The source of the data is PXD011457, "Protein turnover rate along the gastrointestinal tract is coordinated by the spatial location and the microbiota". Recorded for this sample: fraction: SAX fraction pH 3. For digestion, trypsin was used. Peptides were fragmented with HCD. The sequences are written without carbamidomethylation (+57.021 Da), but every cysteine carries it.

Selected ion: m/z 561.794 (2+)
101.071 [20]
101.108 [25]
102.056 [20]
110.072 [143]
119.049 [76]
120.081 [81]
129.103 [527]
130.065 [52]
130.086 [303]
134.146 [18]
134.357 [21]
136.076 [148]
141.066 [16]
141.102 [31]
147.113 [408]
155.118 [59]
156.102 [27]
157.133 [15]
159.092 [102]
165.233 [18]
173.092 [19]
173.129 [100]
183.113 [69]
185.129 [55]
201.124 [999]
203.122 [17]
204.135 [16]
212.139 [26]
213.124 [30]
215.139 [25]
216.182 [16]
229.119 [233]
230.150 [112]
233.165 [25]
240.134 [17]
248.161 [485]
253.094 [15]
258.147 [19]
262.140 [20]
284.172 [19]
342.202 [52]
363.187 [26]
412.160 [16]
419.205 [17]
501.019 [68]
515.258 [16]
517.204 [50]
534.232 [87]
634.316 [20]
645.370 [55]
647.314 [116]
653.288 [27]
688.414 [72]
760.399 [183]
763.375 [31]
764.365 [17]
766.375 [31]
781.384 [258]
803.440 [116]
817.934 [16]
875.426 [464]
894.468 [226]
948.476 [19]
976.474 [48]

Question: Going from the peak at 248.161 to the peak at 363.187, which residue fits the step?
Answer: A residue mass of 115.027, that of aspartate (D), matches the observed gap of 115.026.

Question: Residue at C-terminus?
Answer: K = lysine.

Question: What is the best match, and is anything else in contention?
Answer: DLLFRDDTK (prob. 0.99)

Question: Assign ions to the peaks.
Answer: 101.108 is imm(K), 120.081 is imm(F), 129.103 is y(1)-H2O, 130.086 is y(1)-NH3, 147.113 is y(1), 201.124 is a(2), 229.119 is b(2), 230.150 is y(2)-H2O, 248.161 is y(2), 342.202 is b(3), 363.187 is y(3), 419.205 is int. FRD, 534.232 is int. FRDD, 634.316 is y(5), 645.370 is b(5), 760.399 is b(6), 763.375 is y(6)-H2O, 764.365 is y(6)-NH3, 781.384 is y(6), 875.426 is b(7), 894.468 is y(7), 948.476 is a(8), 976.474 is b(8)

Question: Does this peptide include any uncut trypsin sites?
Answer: 1 found, after R5.

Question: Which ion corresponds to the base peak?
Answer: m/z 201.124 is labelled a(2), which refers to the first 2 residues (DL), charge 1+, minus CO.

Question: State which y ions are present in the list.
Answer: y1, y2, y3, y5, y6 and y7.